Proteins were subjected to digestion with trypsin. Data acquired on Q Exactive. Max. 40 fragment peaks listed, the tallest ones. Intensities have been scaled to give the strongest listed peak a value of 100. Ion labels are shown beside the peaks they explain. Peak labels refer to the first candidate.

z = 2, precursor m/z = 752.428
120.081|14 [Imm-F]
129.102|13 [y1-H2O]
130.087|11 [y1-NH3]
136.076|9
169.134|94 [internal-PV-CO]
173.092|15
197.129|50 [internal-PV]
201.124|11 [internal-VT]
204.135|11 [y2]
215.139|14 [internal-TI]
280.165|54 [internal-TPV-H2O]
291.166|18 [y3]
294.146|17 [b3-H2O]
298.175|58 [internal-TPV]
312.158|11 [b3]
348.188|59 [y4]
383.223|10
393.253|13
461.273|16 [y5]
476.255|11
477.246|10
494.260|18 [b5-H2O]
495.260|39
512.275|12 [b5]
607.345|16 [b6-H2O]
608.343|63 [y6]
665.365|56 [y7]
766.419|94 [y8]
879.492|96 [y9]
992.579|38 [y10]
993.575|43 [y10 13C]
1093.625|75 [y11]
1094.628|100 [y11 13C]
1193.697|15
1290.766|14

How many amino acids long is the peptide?
Residue count: 15.

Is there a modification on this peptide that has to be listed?
Yes. The peptide carries the following: acetylation on the N-terminus.

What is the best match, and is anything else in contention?
(ac)-ATPVTILTGFLGSGK
Probability correct: 99%

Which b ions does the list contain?
b3 and b5.

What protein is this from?
GTP-binding protein (E3D37_16780, A0AAX2RQ79, Burkholderia cepacia), residues 2 to 16 (not unique: other genes encoding it, 22).